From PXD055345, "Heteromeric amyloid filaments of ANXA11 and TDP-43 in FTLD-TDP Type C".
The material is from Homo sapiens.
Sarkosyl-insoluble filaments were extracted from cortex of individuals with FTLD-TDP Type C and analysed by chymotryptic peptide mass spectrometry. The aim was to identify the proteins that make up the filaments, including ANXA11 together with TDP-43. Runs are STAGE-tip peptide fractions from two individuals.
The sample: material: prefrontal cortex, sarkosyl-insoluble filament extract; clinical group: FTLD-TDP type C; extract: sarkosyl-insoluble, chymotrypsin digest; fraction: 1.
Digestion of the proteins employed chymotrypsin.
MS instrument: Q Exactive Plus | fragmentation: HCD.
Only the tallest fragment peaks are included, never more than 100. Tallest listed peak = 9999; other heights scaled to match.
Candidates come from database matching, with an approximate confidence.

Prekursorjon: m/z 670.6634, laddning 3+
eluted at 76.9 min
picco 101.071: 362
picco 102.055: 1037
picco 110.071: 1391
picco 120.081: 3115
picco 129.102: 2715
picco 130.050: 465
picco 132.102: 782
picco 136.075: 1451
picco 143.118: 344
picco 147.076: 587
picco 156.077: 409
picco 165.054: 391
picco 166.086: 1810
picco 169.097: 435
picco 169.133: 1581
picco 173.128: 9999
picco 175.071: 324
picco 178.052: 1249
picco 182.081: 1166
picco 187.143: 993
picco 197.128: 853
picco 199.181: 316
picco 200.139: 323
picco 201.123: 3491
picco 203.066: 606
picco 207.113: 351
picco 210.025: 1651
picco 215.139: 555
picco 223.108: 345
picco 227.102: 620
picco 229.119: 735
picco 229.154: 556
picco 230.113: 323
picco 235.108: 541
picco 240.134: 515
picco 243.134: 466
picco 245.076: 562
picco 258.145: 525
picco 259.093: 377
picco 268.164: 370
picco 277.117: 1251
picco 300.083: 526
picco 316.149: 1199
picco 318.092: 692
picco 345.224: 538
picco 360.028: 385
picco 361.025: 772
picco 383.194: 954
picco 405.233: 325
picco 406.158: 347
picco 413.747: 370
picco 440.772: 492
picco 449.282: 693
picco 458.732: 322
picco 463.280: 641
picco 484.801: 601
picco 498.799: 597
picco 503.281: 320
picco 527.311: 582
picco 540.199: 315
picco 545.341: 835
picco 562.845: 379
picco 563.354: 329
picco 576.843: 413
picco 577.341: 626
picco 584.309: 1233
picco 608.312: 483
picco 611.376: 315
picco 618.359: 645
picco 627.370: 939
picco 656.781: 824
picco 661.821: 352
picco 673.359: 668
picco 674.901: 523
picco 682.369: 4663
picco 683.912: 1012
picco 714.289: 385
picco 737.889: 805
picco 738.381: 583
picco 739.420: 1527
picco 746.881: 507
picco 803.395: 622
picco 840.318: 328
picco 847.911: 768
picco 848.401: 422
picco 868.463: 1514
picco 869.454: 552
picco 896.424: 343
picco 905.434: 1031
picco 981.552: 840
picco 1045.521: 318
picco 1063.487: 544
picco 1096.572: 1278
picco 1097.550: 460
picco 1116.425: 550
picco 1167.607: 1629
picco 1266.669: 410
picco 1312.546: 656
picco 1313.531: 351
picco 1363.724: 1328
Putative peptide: SLDSDEPVADIEGHTVRVA (prob. 0.99)
Modified residues: none
Calculated monoisotopic mass: 2008.9702 Da
Matched intensity: 52%
Protein match: U4/U6 small nuclear ribonucleoprotein Prp4 (PRPF4, O43172)
Protein positions: 309-327
Taxon: Homo sapiens
Measured neutral mass: 2008.968 Da
Matched peaks: {"102.06": "imm(E)", "110.07": "imm(H)", "169.13": "internal PV-CO", "173.13": "a2", "175.07": "internal DS-CO", "197.13": "internal PV", "201.12": "b2", "203.07": "internal DS", "215.14": "internal IE-CO", "227.10": "internal EP", "229.12": "internal LD", "243.13": "internal IE", "245.08": "internal DE", "268.16": "internal PVA", "300.08": "internal DSD-H2O", "316.15": "b3", "318.09": "internal DSD", "345.22": "y3", "383.19": "internal PVAD", "545.34": "y5", "584.31": "y11^2", "673.36": "y13-H2O^2", "682.37": "y13^2", "737.89": "y14-H2O^2", "738.38": "y14-NH3^2", "739.42": "y7", "746.88": "y14^2", "847.91": "y16^2", "868.46": "y8", "896.42": "y17-H2O^2", "905.43": "y17^2", "981.55": "y9", "1096.57": "y10", "1167.61": "y11", "1266.67": "y12", "1363.72": "y13"}